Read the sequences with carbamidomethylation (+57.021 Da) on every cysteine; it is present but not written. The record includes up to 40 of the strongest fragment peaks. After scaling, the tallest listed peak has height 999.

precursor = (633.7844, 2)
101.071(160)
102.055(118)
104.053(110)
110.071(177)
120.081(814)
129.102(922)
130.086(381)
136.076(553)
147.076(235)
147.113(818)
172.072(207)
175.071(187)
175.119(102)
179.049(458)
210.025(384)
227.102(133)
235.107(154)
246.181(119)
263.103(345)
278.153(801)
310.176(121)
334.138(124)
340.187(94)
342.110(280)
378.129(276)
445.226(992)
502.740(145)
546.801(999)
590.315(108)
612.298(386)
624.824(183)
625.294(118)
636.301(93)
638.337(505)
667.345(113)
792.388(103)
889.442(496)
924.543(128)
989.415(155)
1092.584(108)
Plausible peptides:
1. FDDPGVKDDMK [high]
Mods: none
Calculated monoisotopic mass: 1265.5598 Da
Precursor mass error: -4.4 ppm
Intensity explained: 55%
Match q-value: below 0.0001
Taxon: Nematostella vectensis
Annotated peaks: 104.053 [Imm-M] | 120.081 [Imm-F] | 129.102 [y1-H2O] | 130.086 [y1-NH3] | 147.113 [y1] | 235.107 [a2] | 263.103 [b2] | 278.153 [y2] | 378.129 [b3] | 445.226 [y8++] | 502.740 [y9++] | 612.298 [int PGVKDD] | 636.301 [y5] | 792.388 [y7] | 889.442 [y8] | 989.415 [b9]

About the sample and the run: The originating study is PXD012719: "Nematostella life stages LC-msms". The sample derives from Nematostella vectensis. Protein digestion was performed with trypsin. Which instrument and fragmentation? Q Exactive and HCD.